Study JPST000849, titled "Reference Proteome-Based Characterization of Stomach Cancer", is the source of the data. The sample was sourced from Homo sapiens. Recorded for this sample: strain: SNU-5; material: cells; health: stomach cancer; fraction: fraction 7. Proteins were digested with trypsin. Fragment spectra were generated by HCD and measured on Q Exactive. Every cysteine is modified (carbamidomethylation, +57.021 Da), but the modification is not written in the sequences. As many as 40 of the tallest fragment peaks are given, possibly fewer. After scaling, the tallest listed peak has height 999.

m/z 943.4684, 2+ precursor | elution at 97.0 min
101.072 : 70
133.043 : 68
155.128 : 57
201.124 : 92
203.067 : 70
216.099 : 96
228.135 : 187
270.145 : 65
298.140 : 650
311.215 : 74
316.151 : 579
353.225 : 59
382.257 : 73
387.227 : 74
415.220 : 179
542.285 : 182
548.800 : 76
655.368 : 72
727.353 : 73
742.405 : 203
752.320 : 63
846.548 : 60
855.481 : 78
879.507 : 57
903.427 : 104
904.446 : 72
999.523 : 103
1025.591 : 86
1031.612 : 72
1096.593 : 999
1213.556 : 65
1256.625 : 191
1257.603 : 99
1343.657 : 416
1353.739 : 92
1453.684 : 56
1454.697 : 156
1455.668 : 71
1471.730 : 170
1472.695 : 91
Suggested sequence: DSLVQSCPGSLSLCAGVK(+8)
Probability correct: 99%
PTMs: a heavy SILAC label on K18 | Chemical formula: C71[13C]6H132N20[15N]2O28S2 | Precursor error: +3.1 ppm | Matched intensity: 84% | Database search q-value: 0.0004 | Protein match: Serine/arginine repetitive matrix protein 2 (SRRM2, Q9UQ35) | Location: 1023-1040 | Organism: Homo sapiens | Stretches of unproven order: D1-S2, G9-S10, G16-V17
Marked peaks: 101.072 imm. Q, 133.043 imm. C(cam), 155.128 y1, 201.124 internal SL, 203.067 b2, 216.099 internal QS, 228.135 internal VQ, 298.140 b3-H2O, 311.215 y3, 316.151 b3, 382.257 y4, 387.227 a4, 415.220 b4, 542.285 y5, 548.800 y11^2, 655.368 y6, 727.353 y14-H2O^2, 742.405 y7, 855.481 y8, 999.523 y10, 1096.593 y11, 1213.556 b12-H2O, 1256.625 y12, 1343.657 y13, 1453.684 y14-H2O, 1454.697 y14-NH3, 1471.730 y14